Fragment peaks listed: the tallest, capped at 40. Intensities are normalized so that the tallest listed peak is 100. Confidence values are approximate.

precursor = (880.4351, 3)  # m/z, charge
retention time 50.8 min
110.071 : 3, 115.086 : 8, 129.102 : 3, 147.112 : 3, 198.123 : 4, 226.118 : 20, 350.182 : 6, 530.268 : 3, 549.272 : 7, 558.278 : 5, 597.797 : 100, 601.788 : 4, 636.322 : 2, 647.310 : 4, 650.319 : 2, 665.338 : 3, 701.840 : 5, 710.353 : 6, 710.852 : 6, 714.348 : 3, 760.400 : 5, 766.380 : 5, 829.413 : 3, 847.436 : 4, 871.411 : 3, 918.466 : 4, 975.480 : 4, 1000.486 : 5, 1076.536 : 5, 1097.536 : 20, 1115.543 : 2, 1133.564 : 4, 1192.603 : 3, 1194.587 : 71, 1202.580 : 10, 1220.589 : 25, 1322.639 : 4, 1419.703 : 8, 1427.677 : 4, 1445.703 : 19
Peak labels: 665.34 (y5), 766.38 (y6 +T), 1000.49 (y8 +SF), 1097.54 (y9 +P), 549.27 (y9²⁺), 1194.59 (y10 +P), 597.80 (y10²⁺), 1322.64 (y11 +Q), 1419.70 (y12 +P), 710.35 (y12²⁺), 350.18 (b3 +[+42.0106]-LGH), 647.31 (b6 +PEA), 760.40 (b7 +L), 847.44 (b8 +S), 918.47 (b9 +A), 975.48 (b10 +G), 1076.54 (b11 +T), 1133.56 (b12 +G), 1220.59 (b13 +S), 1445.70 (b15 +PQ), 701.84 (y12-NH3²⁺), 829.41 (b8-H2O), 1115.54 (b12-H2O), 1202.58 (b13-H2O), 601.79 (b13-H2O²⁺), 650.32 (b14-H2O²⁺), 1427.68 (b15-H2O), 714.35 (b15-H2O²⁺), 198.12 (PQ-CO internal), 226.12 (PQ internal), 110.07 (immonium H), 710.85 (y12²⁺ iso1)
Suggested sequence: [+42.0106]-LGHPEALSAGTGSPQPPSFTYAQQR
Reliability: 99%
Molecular formula: C116H175N33O38; Mass error: +2.2 ppm; Residues whose order the peaks leave open: L1-H3, P4-A6, S18-F19, Y21-R25

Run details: The sample was prepared from Homo sapiens. The enzyme used for digestion was trypsin. Acquired with HCD fragmentation.